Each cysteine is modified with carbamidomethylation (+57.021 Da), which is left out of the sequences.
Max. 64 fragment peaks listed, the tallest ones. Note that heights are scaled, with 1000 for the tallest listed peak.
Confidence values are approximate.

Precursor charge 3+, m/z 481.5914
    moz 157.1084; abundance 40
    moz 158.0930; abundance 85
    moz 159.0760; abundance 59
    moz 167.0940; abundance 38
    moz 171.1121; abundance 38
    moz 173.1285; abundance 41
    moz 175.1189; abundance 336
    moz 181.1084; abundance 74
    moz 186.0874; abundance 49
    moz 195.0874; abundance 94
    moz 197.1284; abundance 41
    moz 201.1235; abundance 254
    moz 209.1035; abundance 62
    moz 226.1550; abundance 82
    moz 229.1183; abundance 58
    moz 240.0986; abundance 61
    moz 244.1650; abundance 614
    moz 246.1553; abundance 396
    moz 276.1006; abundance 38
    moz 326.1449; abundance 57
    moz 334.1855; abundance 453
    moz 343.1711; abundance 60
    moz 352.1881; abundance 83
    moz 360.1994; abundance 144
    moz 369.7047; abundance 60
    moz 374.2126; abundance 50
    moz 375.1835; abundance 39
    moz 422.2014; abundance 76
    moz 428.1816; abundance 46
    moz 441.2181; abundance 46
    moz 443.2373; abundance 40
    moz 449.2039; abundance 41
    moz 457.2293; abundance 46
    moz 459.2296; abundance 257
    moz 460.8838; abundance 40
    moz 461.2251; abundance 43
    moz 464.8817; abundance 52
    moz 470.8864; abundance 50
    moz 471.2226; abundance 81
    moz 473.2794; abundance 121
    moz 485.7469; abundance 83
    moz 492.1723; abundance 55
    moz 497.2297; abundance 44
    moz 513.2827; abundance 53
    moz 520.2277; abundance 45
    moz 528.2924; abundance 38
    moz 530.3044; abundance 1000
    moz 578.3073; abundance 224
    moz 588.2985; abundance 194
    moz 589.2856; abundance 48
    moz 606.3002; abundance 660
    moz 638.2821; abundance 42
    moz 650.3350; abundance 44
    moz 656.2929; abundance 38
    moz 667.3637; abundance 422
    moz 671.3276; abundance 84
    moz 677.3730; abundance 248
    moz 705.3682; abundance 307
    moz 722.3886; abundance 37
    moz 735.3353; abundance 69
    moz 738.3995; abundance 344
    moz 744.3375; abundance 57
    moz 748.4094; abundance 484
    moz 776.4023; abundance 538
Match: RGTGSFVAHGIGQR
Estimated probability: 99%
Mods: none; Cleavages seen: 9 of 13; Source protein: Transcriptional regulator, GntR family (Rmet_4447, Q1LEW4); Organism: Cupriavidus metallidurans; Observed mass: 1441.752 Da; Residues the ladder does not order: R1-T3, G4-S5, G12-Q13
Explained peaks:
    moz 157.1084; abundance 40; id y1-H2O
    moz 158.0930; abundance 85; id b3(2+)
    moz 159.0760; abundance 59; id GT internal
    moz 167.0940; abundance 38; id HG-CO internal
    moz 171.1121; abundance 38; id VA internal
    moz 173.1285; abundance 41; id unknown
    moz 175.1189; abundance 336; id y1
    moz 181.1084; abundance 74; id AH-CO internal
    moz 186.0874; abundance 49; id GQ internal
    moz 195.0874; abundance 94; id HG internal
    moz 197.1284; abundance 41; id unknown
    moz 201.1235; abundance 254; id unknown
    moz 209.1035; abundance 62; id AH internal
    moz 226.1550; abundance 82; id unknown
    moz 229.1183; abundance 58; id unknown
    moz 240.0986; abundance 61; id unknown
    moz 244.1650; abundance 614; id unknown
    moz 246.1553; abundance 396; id unknown
    moz 276.1006; abundance 38; id unknown
    moz 326.1449; abundance 57; id unknown
    moz 334.1855; abundance 453; id y6(2+)
    moz 343.1711; abundance 60; id y3-NH3
    moz 352.1881; abundance 83; id unknown
    moz 360.1994; abundance 144; id y3
    moz 369.7047; abundance 60; id y7(2+)
    moz 374.2126; abundance 50; id unknown
    moz 375.1835; abundance 39; id unknown
    moz 422.2014; abundance 76; id unknown
    moz 428.1816; abundance 46; id unknown
    moz 441.2181; abundance 46; id b5-H2O
    moz 443.2373; abundance 40; id unknown
    moz 449.2039; abundance 41; id unknown
    moz 457.2293; abundance 46; id unknown
    moz 459.2296; abundance 257; id b5
    moz 460.8838; abundance 40; id unknown
    moz 461.2251; abundance 43; id unknown
    moz 464.8817; abundance 52; id unknown
    moz 470.8864; abundance 50; id unknown
    moz 471.2226; abundance 81; id unknown
    moz 473.2794; abundance 121; id y4
    moz 485.7469; abundance 83; id b10(2+)
    moz 492.1723; abundance 55; id unknown
    moz 497.2297; abundance 44; id unknown
    moz 513.2827; abundance 53; id y5-NH3
    moz 520.2277; abundance 45; id unknown
    moz 528.2924; abundance 38; id unknown
    moz 530.3044; abundance 1000; id y5
    moz 578.3073; abundance 224; id a6
    moz 588.2985; abundance 194; id unknown
    moz 589.2856; abundance 48; id unknown
    moz 606.3002; abundance 660; id b6
    moz 638.2821; abundance 42; id unknown
    moz 650.3350; abundance 44; id y6-NH3
    moz 656.2929; abundance 38; id unknown
    moz 667.3637; abundance 422; id y6
    moz 671.3276; abundance 84; id unknown
    moz 677.3730; abundance 248; id a7
    moz 705.3682; abundance 307; id b7
    moz 722.3886; abundance 37; id unknown
    moz 735.3353; abundance 69; id unknown
    moz 738.3995; abundance 344; id y7
    moz 744.3375; abundance 57; id unknown
    moz 748.4094; abundance 484; id a8
    moz 776.4023; abundance 538; id b8

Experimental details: Source species: Cupriavidus metallidurans CH34. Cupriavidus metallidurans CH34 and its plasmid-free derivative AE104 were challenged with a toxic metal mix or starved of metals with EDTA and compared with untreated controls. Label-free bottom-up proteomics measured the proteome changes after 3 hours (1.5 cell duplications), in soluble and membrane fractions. Proteolysis: trypsin. Precursors were fragmented using HCD; instrument: Orbitrap Exploris 480.